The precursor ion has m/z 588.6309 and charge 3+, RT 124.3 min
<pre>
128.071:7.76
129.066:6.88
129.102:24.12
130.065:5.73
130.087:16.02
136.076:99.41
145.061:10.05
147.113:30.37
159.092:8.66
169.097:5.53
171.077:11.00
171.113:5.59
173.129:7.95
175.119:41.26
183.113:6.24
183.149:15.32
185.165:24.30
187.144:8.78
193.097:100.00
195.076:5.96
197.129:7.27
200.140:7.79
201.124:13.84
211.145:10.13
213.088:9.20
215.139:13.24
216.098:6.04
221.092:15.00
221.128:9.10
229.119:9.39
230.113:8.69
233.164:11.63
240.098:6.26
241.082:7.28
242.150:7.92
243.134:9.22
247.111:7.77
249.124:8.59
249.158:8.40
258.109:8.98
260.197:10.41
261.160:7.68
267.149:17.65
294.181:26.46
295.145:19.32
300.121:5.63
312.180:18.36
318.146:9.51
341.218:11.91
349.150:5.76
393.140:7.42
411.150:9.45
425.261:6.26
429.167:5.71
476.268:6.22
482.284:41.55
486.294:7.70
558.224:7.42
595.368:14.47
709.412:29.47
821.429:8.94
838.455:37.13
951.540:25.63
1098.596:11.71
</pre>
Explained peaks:
193.097 → a2+
136.076 → imm. Y
482.284 → y4+
175.119 → y1+
838.455 → y7+
709.412 → y6+
951.540 → y8+
312.180 → y2+
221.092 → b2+
595.368 → y5+
215.139 → int. LE-CO
1098.596 → y9+
233.164 → int. FL-CO
243.134 → int. LE
221.128 → int. TF-CO
258.109 → int. QE
821.429 → y7-NH3+
230.113 → int. QE-CO
249.124 → int. TF
261.160 → int. FL
240.098 → int. QE-H2O
425.261 → y3+
476.268 → y8++
349.150 → b3+
171.113 → int. LG
Best candidate: GYQESTFLENLGIHR
Confidence: very high, 99%
Other contenders: n/a
Calculated mass: 1762.8638 Da
Precursor mass error: +4.0 ppm
Bond coverage: 11 of 14
From protein: Galactosylgalactosylxylosylprotein 3-beta-glucuronosyltransferase sqv-8 (sqv-8, Q09363)
Location: 291-305
Neutral mass: 1762.871 Da
Order taken from the database: G1-Y2, E4-T6

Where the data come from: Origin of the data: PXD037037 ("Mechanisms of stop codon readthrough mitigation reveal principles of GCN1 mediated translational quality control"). Organisms in this study: Caenorhabditis elegans and Homo sapiens. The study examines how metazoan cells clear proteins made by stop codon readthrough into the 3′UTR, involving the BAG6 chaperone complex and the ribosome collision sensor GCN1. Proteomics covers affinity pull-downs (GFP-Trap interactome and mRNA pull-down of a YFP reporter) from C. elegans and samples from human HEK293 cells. Proteolysis was carried out with trypsin. The mass spectrometer used was Q Exactive HF, with HCD as the fragmentation method.